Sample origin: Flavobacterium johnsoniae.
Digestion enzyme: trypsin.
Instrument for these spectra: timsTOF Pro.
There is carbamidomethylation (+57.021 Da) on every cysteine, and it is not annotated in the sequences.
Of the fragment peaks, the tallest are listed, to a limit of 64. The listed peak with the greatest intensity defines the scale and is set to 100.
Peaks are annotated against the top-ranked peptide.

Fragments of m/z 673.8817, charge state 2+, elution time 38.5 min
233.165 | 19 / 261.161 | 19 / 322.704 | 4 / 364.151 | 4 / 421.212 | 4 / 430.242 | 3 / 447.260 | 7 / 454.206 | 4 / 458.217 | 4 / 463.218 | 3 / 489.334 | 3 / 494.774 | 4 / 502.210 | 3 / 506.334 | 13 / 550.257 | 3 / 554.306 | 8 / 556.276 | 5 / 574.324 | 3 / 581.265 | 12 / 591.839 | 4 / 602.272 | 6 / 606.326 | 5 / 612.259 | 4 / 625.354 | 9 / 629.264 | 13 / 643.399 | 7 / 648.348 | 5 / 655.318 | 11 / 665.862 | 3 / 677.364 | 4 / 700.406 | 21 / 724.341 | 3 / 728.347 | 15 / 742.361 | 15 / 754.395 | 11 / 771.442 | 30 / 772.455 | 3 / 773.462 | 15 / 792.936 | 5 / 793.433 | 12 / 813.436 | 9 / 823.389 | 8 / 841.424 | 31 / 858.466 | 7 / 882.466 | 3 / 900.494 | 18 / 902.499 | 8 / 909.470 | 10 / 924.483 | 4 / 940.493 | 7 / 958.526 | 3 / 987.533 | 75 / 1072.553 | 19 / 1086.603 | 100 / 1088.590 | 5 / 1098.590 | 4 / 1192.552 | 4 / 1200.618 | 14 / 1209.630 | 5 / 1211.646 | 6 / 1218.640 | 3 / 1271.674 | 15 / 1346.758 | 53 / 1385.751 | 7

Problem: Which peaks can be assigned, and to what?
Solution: 506.334 [y4]; 643.399 [y5]; 700.406 [y6]; 771.442 [y7]; 900.494 [y8]; 987.533 [y9]; 1086.603 [y10]; 261.161 [b2]; 447.260 [b4]; 841.424 [b8]; 421.212 [b8(2+)]; 1200.618 [b11]; 882.466 [y8-H2O]; 591.839 [y11-NH3(2+)]; 233.165 [a2]

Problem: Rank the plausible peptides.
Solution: FLVSEAGHFLVK (0.99)